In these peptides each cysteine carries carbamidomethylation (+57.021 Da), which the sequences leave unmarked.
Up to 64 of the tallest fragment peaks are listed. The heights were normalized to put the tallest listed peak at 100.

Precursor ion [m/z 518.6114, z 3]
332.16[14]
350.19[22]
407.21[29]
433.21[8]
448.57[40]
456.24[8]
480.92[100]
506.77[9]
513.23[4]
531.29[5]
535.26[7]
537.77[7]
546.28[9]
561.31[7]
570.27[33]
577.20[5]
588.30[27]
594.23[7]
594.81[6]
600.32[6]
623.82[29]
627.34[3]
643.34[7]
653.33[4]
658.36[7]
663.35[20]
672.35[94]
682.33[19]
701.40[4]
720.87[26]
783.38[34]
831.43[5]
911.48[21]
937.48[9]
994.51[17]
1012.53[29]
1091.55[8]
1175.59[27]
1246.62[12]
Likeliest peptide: IPPAYTKTFQGPPH
Confidence: 99%
Lower-ranked matches: none
Mods: none | Theoretical neutral mass: 1552.8038 Da | Explained intensity: 79% | Bond coverage: 11 of 13
Ion assignments:
| m/z | ion |
|---|---|
| 332.16 | internal PAY |
| 350.19 | y3 |
| 407.21 | y4 |
| 433.21 | internal PAYT |
| 456.24 | y8^2 |
| 480.92 | y13^3 |
| 506.77 | y9^2 |
| 535.26 | y5 |
| 561.31 | internal PAYTK |
| 588.30 | y10^2 |
| 623.82 | y11^2 |
| 643.34 | b6 |
| 658.36 | internal PPAYTK |
| 663.35 | y12-H2O^2 |
| 672.35 | y12^2 |
| 682.33 | y6 |
| 720.87 | y13^2 |
| 783.38 | y7 |
| 911.48 | y8 |
| 994.51 | y9-H2O |
| 1012.53 | y9 |
| 1175.59 | y10 |
| 1246.62 | y11 |

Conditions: Taxon: Arabidopsis thaliana. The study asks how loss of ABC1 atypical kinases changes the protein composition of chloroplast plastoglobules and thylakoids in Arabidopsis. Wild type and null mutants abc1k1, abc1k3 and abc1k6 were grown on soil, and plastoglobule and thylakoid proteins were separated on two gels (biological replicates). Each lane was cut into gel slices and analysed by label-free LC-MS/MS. Conditions of this sample: strain: Col-0; time: 2.5 weeks growth; medium: soil, 16 hour photoperiod. Enzyme used for proteolysis: trypsin. The instrument was Q Exactive.